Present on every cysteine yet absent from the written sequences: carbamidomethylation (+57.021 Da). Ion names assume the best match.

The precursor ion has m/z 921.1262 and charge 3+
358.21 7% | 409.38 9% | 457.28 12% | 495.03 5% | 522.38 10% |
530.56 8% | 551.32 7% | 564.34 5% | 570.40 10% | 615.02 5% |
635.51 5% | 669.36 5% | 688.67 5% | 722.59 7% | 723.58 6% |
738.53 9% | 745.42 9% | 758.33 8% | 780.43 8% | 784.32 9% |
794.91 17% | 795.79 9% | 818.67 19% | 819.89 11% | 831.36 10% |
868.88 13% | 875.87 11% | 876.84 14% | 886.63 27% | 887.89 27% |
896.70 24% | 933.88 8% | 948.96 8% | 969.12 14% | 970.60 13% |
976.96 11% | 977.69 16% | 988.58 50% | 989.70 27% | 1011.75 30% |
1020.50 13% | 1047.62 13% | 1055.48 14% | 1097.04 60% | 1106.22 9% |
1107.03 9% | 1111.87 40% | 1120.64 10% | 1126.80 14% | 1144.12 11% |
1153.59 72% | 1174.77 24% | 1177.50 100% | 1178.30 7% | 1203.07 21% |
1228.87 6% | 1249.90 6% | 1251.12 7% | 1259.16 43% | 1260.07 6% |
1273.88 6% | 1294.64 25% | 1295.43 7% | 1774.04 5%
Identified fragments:
| m/z | ion |
|---|---|
| 1177.50 | b21++ |
| 1153.59 | y20++ |
| 1097.04 | y19++ |
| 1111.87 | b20-H2O++ |
| 1011.75 | y9 |
| 896.70 | y8 |
| 1203.07 | y21++ |
| 818.67 | y15++ |
| 1126.80 | b9 |
| 1020.50 | b18++ |
| 970.60 | b8 |
| 457.28 | b4 |
| 976.96 | b17++ |
| 875.87 | b15++ |
| 1120.64 | b20++ |
| 570.40 | b5 |
| 522.38 | y4 |
| 784.32 | b13++ or b7 |
| 409.38 | y3 |
| 933.88 | b16++ |
| 358.21 | b3 |
| 722.59 | y6 |
| 1249.90 | b22-H2O++ |
| 635.51 | y5 |
| 1774.04 | y16-H2O |
Best candidate: [Acetyl]-DAEVIVDWRPLDDALDSSSILYAR (prob. 0.85)
Modified residues: acetylation on the N-terminus
Calculated monoisotopic mass: 2760.3606 Da
Share of listed intensity explained: 51%
Protein match: TBC1 domain family member 15 (TBC1D15, Q8TC07)
Protein positions: 44-67
Neutral mass: 2760.357 Da
Order taken from the database: D1-E3, V6-W8, P10-L15, Y22-R24

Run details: The analysed material came from Homo sapiens. Experimental condition: strain: MDA-MB-231; material: cells; extract: avidin pulldown of biotinylated proteins. Protease for the digest: trypsin. Measurements were performed with LTQ Orbitrap Velos as the instrument. Fragment masses are of low resolution, good to about 0.5 m/z.